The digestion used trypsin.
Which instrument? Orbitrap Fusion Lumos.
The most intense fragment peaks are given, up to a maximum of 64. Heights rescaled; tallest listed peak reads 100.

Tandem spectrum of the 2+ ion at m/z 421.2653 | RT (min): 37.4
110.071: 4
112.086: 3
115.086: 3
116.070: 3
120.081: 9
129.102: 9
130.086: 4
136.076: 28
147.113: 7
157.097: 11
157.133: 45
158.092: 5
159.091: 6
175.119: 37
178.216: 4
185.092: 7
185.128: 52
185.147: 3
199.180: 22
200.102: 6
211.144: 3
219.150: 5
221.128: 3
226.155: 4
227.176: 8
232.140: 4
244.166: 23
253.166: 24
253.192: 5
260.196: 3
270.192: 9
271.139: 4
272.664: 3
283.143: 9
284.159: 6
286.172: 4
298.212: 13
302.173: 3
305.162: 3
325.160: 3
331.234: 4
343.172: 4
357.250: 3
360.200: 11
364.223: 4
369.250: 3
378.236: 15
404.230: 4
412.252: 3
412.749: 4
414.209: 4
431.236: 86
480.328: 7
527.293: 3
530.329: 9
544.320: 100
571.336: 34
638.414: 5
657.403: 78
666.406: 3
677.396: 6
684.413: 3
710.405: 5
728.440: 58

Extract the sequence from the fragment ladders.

A precursor at m/z 421.2653 with charge 2+ means a neutral mass of 840.516 Da.

y series (read from the C-terminus; start 19.018, water plus a proton):
y1 175.119: +156.101 = R
y2 232.140: +57.021 = G
y3 360.200: +128.060 = Q
y4 431.236: +71.036 = A
y5 544.320: +113.084 = L/I
y6 657.403: +113.083 = L/I
y7 728.440: +71.037 = A
Last y -> MH+ (whole peptide): 113.08 = L/I

b series | from N-terminus | start H+ (1.007):
b2 185.128: +184.121 = a gap consistent with A + L/I
b3 298.212: +113.084 = L/I

The assignment is IAIIAQGR, and calculation gives its mass as 840.518 Da. Telling L from I takes more than these masses.

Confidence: secure, 99%
Peak identities:
- 544.320: y5
- 431.236: y4
- 657.403: y6
- 728.440: y7
- 185.128: b2
- 157.133: a2
- 175.119: y1
- 199.180: internal II-CO
- 298.212: b3
- 360.200: y3
- 227.176: internal II
- 200.102: internal AQ
- 158.092: y1-NH3
- 414.209: y4-NH3
- 343.172: y3-NH3
- 232.140: y2
- 412.749: prec-NH3++
- 527.293: y5-NH3
- 272.664: y5++
- 369.250: internal AIIA
- 112.086: imm R-NH3